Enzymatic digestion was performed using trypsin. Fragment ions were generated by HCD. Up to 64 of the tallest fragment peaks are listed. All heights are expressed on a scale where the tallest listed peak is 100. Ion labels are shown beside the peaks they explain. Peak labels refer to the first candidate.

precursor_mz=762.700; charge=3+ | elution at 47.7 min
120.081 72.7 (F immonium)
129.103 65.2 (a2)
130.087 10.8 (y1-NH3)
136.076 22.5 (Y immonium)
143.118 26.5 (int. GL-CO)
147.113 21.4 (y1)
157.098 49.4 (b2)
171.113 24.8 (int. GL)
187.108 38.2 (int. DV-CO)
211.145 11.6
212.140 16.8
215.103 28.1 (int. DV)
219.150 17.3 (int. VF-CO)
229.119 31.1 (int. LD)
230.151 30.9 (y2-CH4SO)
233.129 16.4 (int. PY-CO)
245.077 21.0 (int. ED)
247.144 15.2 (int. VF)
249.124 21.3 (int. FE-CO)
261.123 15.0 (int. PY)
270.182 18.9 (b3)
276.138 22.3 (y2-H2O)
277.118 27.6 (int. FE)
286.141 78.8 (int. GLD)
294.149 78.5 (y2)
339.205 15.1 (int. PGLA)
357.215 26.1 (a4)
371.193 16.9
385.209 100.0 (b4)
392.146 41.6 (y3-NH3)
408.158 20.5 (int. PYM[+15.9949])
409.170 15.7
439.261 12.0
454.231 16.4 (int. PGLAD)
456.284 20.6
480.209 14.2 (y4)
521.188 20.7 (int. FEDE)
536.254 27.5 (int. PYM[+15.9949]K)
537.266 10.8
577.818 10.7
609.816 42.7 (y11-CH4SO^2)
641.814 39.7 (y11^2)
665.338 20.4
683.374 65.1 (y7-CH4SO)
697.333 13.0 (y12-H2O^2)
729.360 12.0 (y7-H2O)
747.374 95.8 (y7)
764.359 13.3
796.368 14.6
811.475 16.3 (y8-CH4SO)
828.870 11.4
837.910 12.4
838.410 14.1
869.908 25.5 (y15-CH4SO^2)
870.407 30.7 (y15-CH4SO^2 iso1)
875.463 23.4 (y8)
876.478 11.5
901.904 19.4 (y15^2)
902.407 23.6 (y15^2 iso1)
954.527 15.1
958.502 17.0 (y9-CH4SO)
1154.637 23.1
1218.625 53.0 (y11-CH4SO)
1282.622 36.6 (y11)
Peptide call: VGLDVFEDEPYM[+15.9949]KPGLADM[+15.9949]K
Probability: 90%
Next best: -
Calculated mass: 2285.0596 Da
Explained intensity: 86%
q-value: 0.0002
Residues the ladder does not order: V1-G2, F6-E9, P10-M12, P14-L16, A17-D18